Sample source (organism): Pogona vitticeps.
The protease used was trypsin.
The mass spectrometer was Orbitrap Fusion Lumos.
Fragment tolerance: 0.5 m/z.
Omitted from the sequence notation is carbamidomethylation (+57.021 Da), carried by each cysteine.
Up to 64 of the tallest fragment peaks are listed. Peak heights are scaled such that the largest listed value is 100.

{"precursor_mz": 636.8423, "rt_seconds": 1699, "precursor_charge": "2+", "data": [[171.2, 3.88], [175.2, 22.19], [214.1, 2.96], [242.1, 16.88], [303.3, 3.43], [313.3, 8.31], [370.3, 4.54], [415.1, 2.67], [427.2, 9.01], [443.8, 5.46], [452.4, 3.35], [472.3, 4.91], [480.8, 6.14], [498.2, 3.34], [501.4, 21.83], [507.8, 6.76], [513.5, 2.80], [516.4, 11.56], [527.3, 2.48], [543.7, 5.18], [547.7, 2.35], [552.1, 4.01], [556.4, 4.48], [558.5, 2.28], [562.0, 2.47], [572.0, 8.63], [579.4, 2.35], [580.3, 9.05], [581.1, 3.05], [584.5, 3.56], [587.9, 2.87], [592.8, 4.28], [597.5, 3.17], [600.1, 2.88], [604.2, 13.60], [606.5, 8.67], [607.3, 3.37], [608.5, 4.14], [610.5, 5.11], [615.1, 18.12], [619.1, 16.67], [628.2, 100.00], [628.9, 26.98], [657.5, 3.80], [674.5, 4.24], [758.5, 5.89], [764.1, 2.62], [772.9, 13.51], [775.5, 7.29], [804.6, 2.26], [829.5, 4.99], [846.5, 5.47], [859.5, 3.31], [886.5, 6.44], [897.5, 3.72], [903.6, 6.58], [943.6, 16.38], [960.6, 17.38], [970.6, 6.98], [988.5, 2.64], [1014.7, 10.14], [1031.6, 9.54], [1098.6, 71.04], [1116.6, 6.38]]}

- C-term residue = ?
  Arginine, R.

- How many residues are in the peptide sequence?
  14 residues in total.

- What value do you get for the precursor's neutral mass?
  1271.670 Da, found by subtracting 1.00728 from the m/z and multiplying the difference by 2.

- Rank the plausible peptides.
  [Acetyl]-AGAAGGATGSARKR
Est. probability: 0.99

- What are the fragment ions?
  171.2	b2
175.2	y1
214.1	a3
242.1	b3
303.3	y2
313.3	b4
370.3	b5
427.2	b6
452.4	y9 2+
498.2	b7
516.4	y11 2+
580.3	y13 2+
628.2	precursor-H2O 2+
657.5	y6-NH3
674.5	y6
758.5	y7-NH3
775.5	y7
829.5	y8-NH3
846.5	y8
886.5	y9-NH3
903.6	y9
943.6	y10-NH3
960.6	y10
970.6	b12
1014.7	y11-NH3
1031.6	y11
1098.6	b13